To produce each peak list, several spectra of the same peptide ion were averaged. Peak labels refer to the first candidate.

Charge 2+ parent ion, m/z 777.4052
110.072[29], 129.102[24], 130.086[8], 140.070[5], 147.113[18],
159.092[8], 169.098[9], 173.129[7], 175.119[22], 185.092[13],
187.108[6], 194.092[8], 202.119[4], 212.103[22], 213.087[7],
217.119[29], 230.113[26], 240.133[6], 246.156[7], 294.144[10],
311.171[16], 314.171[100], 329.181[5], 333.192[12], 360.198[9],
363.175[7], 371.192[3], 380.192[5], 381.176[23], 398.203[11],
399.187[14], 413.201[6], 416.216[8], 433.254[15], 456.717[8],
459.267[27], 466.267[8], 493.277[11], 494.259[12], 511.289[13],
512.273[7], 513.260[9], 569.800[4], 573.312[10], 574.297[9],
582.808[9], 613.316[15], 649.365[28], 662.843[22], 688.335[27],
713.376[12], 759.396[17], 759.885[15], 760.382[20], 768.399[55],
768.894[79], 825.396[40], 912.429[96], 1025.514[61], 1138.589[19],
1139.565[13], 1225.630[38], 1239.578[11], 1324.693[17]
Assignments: 175.119 = y1 +R, 246.156 = y2 +A, 360.198 = y3 +N, 459.267 = y4 +V, 574.297 = y5 +D, 688.335 = y6 +N, 825.396 = y7 +H, 413.201 = y7²⁺, 912.429 = y8 +S, 456.717 = y8²⁺, 1025.514 = y9 +L, 513.260 = y9²⁺, 1138.589 = y10 +L, 569.800 = y10²⁺, 1225.630 = y11 +S, 613.316 = y11²⁺, 1324.693 = y12 +V, 713.376 = y13²⁺ +T, 230.113 = b2 +QT, 329.181 = b3 +V, 416.216 = b4 +S, 212.103 = b2-H2O, 213.087 = b2-NH3, 311.171 = b3-H2O, 398.203 = b4-H2O, 399.187 = b4-NH3, 511.289 = b5-H2O, 512.273 = b5-NH3, 202.119 = a2, 768.399 = p-H2O²⁺, 768.894 = p-NH3²⁺, 169.098 = int VS-H2O, 187.108 = int VS, 110.072 = imm(H)
Rank 1: QTVSLLSHNDVNAR (0.99)
Modified residues: none | Chemical formula: C64H108N22O23 | Theoretical neutral mass: 1552.7958 Da | Residues the ladder does not order: none

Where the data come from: The sample analysed here came from Escherichia coli. Fragmented by HCD.